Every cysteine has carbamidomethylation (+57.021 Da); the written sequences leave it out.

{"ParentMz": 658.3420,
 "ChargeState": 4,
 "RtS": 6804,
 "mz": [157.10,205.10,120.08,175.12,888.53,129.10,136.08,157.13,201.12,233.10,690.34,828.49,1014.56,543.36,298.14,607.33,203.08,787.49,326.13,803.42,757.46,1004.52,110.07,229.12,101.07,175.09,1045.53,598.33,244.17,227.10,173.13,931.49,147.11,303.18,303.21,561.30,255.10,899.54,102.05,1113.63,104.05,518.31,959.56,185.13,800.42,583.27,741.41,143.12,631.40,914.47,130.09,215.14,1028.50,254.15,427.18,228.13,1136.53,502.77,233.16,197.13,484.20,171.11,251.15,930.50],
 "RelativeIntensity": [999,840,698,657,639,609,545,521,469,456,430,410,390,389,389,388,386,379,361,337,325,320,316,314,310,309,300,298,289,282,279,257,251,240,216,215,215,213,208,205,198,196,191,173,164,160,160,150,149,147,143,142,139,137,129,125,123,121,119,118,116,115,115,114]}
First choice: TMVEAADREKVELLNQLEEEKR - 90%
Mods: none; Elemental formula: C110H188N32O40S; Theoretical neutral mass: 2629.3381 Da; Backbone bonds with an ion: 9 of 21; Source protein: CAP-Gly domain-containing linker protein 1 (CLIP1, P30622); Residues whose order the peaks leave open: T1-M2, V3-A6, D7-L14
Interpreted peaks:
imm(Q): 101.07
imm(E): 102.05
imm(M): 104.05
y1: 175.12
a2: 205.10
b2: 233.10
y2: 303.21
y4: 561.30
y5: 690.34
y6: 803.42
b16²⁺: 914.47
y7: 931.49
y16²⁺: 1014.56
y8-NH3: 1028.50
y8: 1045.53

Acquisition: Biological source: Homo sapiens. Recorded for this sample: strain: ZR-75-1; material: cultured breast cancer cells; health: breast carcinoma cell line; method: label-free LC-MS/MS, Q Exactive. Enzyme: trypsin. MS2 fragmentation method: HCD.